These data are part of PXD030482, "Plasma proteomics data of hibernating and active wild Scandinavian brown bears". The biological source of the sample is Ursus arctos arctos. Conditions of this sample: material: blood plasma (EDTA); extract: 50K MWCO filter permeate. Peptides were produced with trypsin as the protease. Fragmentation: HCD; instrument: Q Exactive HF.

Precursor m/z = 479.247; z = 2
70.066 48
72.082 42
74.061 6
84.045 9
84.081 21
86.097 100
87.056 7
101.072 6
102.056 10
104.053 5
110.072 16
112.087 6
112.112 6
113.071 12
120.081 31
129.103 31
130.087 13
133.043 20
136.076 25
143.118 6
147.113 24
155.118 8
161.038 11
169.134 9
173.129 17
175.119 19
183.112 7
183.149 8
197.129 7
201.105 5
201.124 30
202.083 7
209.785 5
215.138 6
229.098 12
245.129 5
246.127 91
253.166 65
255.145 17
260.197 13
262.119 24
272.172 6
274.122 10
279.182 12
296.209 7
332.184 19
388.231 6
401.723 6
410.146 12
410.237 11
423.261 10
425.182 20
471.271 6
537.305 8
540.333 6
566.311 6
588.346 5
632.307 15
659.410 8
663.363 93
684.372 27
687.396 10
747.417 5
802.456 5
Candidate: C[Carbamidomethyl]IFNYLK (firm)
Modifications: carbamidomethylation on C1 | Intensity explained: 40% | Cleavages seen: 5 of 6 | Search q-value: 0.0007 | Precursor neutral mass: 956.479 Da
Ions assigned:
m/z 84.081: imm. K-NH3
m/z 86.097: imm. L/I
m/z 87.056: imm. N
m/z 120.081: imm. F
m/z 129.103: y1-H2O
m/z 130.087: y1-NH3
m/z 133.043: a1
m/z 136.076: imm. Y
m/z 147.113: y1
m/z 246.127: a2
m/z 260.197: y2
m/z 274.122: b2
m/z 423.261: y3
m/z 425.182: internal FNY
m/z 537.305: y4
m/z 684.372: y5